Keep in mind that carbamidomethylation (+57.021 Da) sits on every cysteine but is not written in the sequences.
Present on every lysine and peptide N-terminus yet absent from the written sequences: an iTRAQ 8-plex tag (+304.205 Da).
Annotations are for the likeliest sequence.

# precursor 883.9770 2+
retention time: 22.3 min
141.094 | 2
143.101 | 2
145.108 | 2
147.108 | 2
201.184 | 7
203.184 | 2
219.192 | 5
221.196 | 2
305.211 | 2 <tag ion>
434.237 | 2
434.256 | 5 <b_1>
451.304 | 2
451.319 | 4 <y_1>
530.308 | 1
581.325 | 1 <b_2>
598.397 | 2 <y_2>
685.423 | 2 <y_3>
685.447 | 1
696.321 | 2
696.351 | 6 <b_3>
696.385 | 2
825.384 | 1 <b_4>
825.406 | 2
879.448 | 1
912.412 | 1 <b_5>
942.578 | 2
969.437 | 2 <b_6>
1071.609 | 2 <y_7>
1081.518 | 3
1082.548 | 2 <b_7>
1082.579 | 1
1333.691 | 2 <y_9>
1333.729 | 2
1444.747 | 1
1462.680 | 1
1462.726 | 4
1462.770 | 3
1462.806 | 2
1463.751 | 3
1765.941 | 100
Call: EFDESGISFK
Conf.: firm
Not ruled out: none
Mods: only the fixed ones
Monoisotopic mass: 1765.9348 Da
Explained intensity: 17%
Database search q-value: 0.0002
Order not shown by the fragments: none

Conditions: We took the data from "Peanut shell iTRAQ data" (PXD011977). Taxon: Arachis hypogaea. Sample conditions: run type: fraction series; material: shell; extract: high-pH reversed-phase peptide fraction; itraq channels: mixed treatment conditions. Cleavage enzyme: trypsin. Source instrument: TripleTOF 5600.